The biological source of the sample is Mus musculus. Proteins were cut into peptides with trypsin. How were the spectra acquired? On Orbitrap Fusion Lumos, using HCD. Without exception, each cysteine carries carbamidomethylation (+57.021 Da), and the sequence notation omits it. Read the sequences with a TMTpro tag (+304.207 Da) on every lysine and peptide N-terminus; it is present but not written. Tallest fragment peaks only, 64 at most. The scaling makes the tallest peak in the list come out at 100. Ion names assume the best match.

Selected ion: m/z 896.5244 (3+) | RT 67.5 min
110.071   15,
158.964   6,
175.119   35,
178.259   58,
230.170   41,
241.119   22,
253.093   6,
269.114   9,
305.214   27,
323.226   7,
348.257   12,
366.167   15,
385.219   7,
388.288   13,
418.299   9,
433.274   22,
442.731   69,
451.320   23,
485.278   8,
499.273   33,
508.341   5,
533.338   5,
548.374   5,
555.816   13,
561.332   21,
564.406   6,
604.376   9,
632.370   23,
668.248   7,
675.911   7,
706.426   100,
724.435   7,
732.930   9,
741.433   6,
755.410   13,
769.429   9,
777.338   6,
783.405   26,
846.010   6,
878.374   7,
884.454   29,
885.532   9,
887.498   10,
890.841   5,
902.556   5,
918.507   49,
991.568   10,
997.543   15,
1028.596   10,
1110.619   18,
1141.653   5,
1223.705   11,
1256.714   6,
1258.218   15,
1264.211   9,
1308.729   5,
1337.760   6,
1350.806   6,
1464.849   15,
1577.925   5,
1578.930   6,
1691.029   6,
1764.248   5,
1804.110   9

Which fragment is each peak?
110.071 (imm H), 175.119 (y1+), 253.093 (internal HD), 305.214 (whole tag), 385.219 (b4++), 433.274 (b1+), 442.731 (b5++), 499.273 (b6++), 533.338 (a2+), 555.816 (b7++), 561.332 (b2+), 604.376 (a3+), 632.370 (b3+), 675.911 (y9++), 706.426 (y6+), 732.930 (y10++), 741.433 (a4+), 769.429 (b4+), 846.010 (y12++), 884.454 (b5+), 885.532 (b10++), 890.841 (precursor-NH3+++), 902.556 (y13++), 918.507 (y8+), 991.568 (b12++), 997.543 (b6+), 1028.596 (y15++), 1110.619 (b7+), 1223.705 (b8+), 1337.760 (b9+), 1350.806 (y9+), 1464.849 (y10+), 1577.925 (y11+), 1578.930 (y11+ isotope), 1691.029 (y12+), 1804.110 (y13+)

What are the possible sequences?
QQAHDLLINKPDGTFLLR
Confidence: 0.99
Competing matches: -